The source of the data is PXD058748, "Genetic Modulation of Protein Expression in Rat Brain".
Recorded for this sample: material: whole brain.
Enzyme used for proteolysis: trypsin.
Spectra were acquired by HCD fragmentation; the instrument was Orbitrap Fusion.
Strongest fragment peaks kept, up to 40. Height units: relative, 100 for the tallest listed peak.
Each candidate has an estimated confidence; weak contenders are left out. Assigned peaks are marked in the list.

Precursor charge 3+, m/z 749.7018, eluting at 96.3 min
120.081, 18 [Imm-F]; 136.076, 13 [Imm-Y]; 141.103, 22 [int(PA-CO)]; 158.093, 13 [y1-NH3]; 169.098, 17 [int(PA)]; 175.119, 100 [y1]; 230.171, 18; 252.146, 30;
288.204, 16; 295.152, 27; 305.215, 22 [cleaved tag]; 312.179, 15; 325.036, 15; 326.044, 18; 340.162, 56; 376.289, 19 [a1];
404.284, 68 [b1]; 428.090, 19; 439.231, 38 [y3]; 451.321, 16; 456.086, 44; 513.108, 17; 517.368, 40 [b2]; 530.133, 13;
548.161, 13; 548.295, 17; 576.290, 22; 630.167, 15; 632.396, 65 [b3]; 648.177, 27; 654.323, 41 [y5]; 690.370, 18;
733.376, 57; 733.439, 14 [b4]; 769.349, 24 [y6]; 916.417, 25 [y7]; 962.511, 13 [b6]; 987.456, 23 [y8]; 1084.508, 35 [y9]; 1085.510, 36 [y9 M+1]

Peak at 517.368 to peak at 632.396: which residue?
Observed difference: 115.028. Matching residue: aspartate (D). Residue mass: 115.027.

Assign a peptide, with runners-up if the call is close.
(+304.21)-VLDTNDNSPAFDQSTYR [99%]

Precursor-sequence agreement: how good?
Theory gives m/z 749.6998; the error is then +2.7 ppm.

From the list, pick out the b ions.
b1, b2, b3, b4 and b6.

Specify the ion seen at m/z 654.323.
m/z: 654.323 | Ion: y5 | Description: the last 5 residues (QSTYR), charge 1+